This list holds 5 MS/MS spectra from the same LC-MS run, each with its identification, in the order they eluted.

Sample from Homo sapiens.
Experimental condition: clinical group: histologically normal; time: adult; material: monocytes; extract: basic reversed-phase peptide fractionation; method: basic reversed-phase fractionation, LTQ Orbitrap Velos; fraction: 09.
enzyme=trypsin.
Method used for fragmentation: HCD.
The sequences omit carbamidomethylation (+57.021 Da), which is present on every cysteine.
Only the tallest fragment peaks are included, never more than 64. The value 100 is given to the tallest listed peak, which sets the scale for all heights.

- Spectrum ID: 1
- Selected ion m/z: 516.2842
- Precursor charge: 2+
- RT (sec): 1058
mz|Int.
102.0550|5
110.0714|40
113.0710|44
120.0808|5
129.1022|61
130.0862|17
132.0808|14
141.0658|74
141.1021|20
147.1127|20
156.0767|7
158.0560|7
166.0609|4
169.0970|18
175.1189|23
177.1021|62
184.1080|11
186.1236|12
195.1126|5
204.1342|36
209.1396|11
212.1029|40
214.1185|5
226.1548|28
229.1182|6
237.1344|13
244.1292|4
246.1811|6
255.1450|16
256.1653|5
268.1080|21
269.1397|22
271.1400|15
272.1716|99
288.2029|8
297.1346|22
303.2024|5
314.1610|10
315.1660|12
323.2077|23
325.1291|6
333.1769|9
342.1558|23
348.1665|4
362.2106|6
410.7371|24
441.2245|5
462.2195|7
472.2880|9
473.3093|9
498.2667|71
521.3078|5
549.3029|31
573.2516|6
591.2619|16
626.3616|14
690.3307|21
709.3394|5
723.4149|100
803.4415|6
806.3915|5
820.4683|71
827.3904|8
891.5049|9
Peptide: [Carbamyl]-PAPPKPEPR
Confidence: confident, 99%
Lower-ranked matches: n/a
Source protein: High mobility group nucleosome-binding domain-containing protein 4 (HMGN4, O00479); Organism: Homo sapiens; Measured neutral mass: 1030.554 Da
Assigned peaks: 175.12 y1 +R, 272.17 y2 +P, 498.27 y4 +PE, 626.36 y5 +K, 723.41 y6 +P, 362.21 y6++, 820.47 y7 +P, 410.74 y7++, 891.50 y8 +A, 141.07 b1 +[Carbamyl]-P, 212.10 b2 +A, 255.15 y2-NH3, 803.44 y7-NH3, 113.07 a1, 184.11 a2, 141.10 internal-AP-CO, 169.10 internal-AP, 195.11 internal-PP, 226.15 internal-PK, 323.21 internal-PPK, 549.30 internal-PPKPE, 102.06 imm E

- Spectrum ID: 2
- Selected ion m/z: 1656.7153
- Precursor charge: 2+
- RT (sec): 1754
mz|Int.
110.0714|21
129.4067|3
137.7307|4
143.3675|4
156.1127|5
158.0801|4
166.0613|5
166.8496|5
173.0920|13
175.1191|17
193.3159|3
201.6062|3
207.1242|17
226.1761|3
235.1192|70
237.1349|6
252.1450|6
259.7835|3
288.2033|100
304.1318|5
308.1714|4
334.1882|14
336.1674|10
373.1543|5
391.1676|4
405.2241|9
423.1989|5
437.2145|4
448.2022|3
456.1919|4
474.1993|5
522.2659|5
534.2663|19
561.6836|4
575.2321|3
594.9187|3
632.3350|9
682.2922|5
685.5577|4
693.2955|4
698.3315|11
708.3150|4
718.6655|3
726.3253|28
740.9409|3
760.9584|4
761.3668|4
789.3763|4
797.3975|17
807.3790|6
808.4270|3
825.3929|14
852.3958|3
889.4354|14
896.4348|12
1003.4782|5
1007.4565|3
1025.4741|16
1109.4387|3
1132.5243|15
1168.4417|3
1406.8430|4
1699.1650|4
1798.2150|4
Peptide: TAMSTPHVAEPAENEQDEQDENGAEASADLR
Confidence: probable, 90%
Lower-ranked matches: n/a
Source protein: Moesin (MSN, P26038); Organism: Homo sapiens; Measured neutral mass: 3311.416 Da
Assigned peaks: 175.12 y1 +R, 288.20 y2 +L, 632.34 y6, 889.44 y9 +GAE, 1003.48 y10 +N, 1132.52 y11 +E, 173.09 b2 +TA, 304.13 b3 +M, 391.17 b4 +S, 726.33 b7 +TPH, 825.39 b8 +V, 896.43 b9 +A, 1025.47 b10 +E, 373.15 b4-H2O, 474.20 b5-H2O, 708.32 b7-H2O, 807.38 b8-H2O, 1007.46 b10-H2O, 698.33 a7, 797.40 a8, 207.12 internal-PH-CO, 235.12 internal-PH, 237.13 internal-HV, 308.17 internal-HVA, 334.19 internal-PHV, 336.17 internal-TPH, 405.22 internal-PHVA, 423.20 internal-STPH, 437.21 internal-HVAE, 534.27 internal-PHVAE, 110.07 imm H

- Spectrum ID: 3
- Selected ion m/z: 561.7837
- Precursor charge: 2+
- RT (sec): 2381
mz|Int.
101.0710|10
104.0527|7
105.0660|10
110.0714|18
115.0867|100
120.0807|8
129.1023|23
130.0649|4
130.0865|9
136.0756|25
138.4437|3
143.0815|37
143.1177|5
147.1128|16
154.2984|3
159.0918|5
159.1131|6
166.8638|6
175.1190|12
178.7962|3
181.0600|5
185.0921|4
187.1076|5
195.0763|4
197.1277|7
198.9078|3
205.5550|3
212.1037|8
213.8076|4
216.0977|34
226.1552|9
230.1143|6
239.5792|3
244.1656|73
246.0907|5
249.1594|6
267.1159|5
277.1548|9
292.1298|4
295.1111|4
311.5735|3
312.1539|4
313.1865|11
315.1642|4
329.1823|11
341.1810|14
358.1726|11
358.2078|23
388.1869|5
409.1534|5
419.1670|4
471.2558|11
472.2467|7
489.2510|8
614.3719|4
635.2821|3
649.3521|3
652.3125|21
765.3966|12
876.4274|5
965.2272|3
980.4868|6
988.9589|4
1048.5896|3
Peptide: [Carbamyl]-VSQLYMNPK
Confidence: confident, 99%
Lower-ranked matches: n/a
Source protein: Glycogen phosphorylase, liver form (PYGL, P06737); Organism: Homo sapiens; Measured neutral mass: 1121.553 Da
Assigned peaks: 147.11 y1 +K, 244.17 y2 +P, 358.21 y3 +N, 489.25 y4 +M, 652.31 y5 +Y, 765.40 y6 +L, 980.49 y8 +SQ, 143.08 b1 +[Carbamyl]-V, 230.11 b2 +S, 358.17 b3 +Q, 471.26 b4 +L, 129.10 y1-H2O, 130.09 y1-NH3, 226.16 y2-H2O, 341.18 y3-NH3, 635.28 y5-NH3, 876.43 y7-NH3, 212.10 b2-H2O, 115.09 a1, 216.10 internal-SQ, 246.09 internal-MN, 249.16 internal-LY-CO, 267.12 internal-YM-CO, 277.15 internal-LY, 295.11 internal-YM, 329.18 internal-SQL, 409.15 internal-YMN, 101.07 imm Q, 104.05 imm M, 136.08 imm Y

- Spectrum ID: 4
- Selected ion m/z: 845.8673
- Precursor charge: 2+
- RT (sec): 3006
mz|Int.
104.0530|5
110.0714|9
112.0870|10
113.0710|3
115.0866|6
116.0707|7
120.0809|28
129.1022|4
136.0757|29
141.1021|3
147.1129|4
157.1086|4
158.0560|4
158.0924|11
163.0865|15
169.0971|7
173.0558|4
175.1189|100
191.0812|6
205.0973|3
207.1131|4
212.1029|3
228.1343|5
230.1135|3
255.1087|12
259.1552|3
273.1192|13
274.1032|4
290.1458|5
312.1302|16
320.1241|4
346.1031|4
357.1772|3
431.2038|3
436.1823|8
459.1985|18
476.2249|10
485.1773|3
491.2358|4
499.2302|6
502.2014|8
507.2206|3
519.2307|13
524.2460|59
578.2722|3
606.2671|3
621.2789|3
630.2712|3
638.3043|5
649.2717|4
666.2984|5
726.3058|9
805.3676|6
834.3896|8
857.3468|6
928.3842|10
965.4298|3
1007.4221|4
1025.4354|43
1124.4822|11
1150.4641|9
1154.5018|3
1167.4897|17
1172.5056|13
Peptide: [Carbamyl]-FGDRFPAMSDAYDR
Confidence: confident, 99%
Lower-ranked matches: n/a
Source protein: Purine nucleoside phosphorylase (PNP, P00491); Organism: Homo sapiens; Measured neutral mass: 1689.720 Da
Assigned peaks: 175.12 y1 +R, 290.15 y2 +D, 524.25 y4 +AY, 726.31 y6 +SD, 857.35 y7 +M, 928.38 y8 +A, 1025.44 y9 +P, 1172.51 y10 +F, 191.08 b1 +[Carbamyl]-F, 519.23 b4 +GDR, 666.30 b5 +F, 834.39 b7 +PA, 965.43 b8 +M, 1167.49 b10 +SD, 157.11 y1-H2O, 158.09 y1-NH3, 273.12 y2-NH3, 436.18 y3-NH3, 507.22 y4-NH3, 1007.42 y9-H2O, 1154.50 y10-H2O, 502.20 b4-NH3, 649.27 b5-NH3, 1150.46 b10-NH3, 163.09 a1, 491.24 a4, 638.30 a5, 141.10 internal-PA-CO, 169.10 internal-PA, 173.06 internal-GD, 274.10 internal-SDA, 476.22 internal-GDRF, 104.05 imm M, 112.09 imm R-NH3, 120.08 imm F, 136.08 imm Y

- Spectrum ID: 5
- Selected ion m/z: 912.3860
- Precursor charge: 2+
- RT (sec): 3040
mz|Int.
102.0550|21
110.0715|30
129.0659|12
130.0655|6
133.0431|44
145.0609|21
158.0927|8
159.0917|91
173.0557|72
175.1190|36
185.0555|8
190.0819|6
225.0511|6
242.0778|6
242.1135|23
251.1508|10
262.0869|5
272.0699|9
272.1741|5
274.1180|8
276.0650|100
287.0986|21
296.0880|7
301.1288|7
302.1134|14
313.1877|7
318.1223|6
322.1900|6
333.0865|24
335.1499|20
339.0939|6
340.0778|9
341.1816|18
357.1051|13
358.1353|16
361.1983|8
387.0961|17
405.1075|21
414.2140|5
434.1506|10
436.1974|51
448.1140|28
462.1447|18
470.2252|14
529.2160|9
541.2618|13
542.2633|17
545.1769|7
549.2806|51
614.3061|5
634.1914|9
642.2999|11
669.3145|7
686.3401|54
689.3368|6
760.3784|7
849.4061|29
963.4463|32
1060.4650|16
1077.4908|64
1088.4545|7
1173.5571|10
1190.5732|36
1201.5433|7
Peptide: [Carbamyl]-ECDWLNNYHLTCR
Confidence: confident, 99%
Lower-ranked matches: n/a
Source protein: Xaa-Pro aminopeptidase 1 (XPNPEP1, Q9NQW7); Organism: Homo sapiens; Measured neutral mass: 1822.757 Da
Assigned peaks: 175.12 y1 +R, 335.15 y2 +C, 436.20 y3 +T, 549.28 y4 +L, 686.34 y5 +H, 849.41 y6 +Y, 963.45 y7 +N, 1077.49 y8 +N, 1190.57 y9 +L, 173.06 b1 +[Carbamyl]-E, 333.09 b2 +C, 448.11 b3 +D, 634.19 b4 +W, 158.09 y1-NH3, 318.12 y2-NH3, 669.31 y5-NH3, 1060.47 y8-NH3, 1173.56 y9-NH3, 145.06 a1, 251.15 internal-HL, 262.09 internal-TC, 274.12 internal-DW-CO, 276.07 internal-CD, 301.13 internal-YH, 302.11 internal-DW, 414.21 internal-WLN, 462.14 internal-CDW, 529.22 internal-NNYH, 102.06 imm E, 110.07 imm H, 133.04 imm C(cam), 159.09 imm W